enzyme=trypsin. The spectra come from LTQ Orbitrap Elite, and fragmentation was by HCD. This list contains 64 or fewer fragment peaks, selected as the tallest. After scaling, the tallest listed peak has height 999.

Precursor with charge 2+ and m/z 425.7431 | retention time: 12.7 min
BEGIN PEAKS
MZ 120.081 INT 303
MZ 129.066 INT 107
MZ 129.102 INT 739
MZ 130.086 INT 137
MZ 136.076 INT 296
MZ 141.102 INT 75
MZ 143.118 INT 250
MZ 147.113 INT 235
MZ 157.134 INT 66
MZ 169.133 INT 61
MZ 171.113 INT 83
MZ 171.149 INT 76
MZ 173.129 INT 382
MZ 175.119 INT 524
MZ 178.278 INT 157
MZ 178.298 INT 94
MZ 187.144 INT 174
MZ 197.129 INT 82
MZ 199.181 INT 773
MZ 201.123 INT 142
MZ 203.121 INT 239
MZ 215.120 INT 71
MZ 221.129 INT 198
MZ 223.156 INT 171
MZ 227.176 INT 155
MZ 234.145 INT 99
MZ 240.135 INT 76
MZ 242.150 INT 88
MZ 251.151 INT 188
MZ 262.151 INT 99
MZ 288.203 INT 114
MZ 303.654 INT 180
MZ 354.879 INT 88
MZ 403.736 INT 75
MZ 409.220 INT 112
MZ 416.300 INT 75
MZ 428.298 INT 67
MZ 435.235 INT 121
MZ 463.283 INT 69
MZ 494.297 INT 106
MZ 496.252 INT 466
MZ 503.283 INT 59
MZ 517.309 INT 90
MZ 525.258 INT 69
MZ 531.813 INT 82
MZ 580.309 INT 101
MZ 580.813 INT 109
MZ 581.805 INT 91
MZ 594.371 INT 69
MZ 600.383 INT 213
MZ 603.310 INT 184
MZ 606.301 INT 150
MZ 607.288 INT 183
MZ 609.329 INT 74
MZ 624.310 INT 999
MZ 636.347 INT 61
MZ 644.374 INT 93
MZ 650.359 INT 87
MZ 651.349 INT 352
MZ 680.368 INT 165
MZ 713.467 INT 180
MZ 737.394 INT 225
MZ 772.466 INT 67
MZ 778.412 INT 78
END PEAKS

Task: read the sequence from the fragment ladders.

Precursor neutral mass is 849.472 Da (m/z 425.7431, charge state 2+).

We read the y series from the C-terminus, starting from water plus a proton (19.018):
y1 175.119: +156.101 = R
y2 262.151: +87.032 = S
y3 409.220: +147.069 = F
y4 496.252: +87.032 = S
y5 624.310: +128.058 = Q
y6 737.394: +113.084 = L/I
From the final y ion to the whole peptide (MH+): 113.08 = L/I

So the match is LLQSFSR, and its mass works out to 849.471 Da. The masses do not tell L from I, so that choice is not read from the ladders.

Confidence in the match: confident, 99%
Annotation:
- 624.310: y5+
- 199.181: a2+
- 175.119: y1+
- 496.252: y4+
- 120.081: immonium F
- 737.394: y6+
- 607.288: y5-NH3+
- 303.654: y5-H2O++
- 227.176: b2+
- 606.301: y5-H2O+
- 409.220: y3+
- 262.151: y2+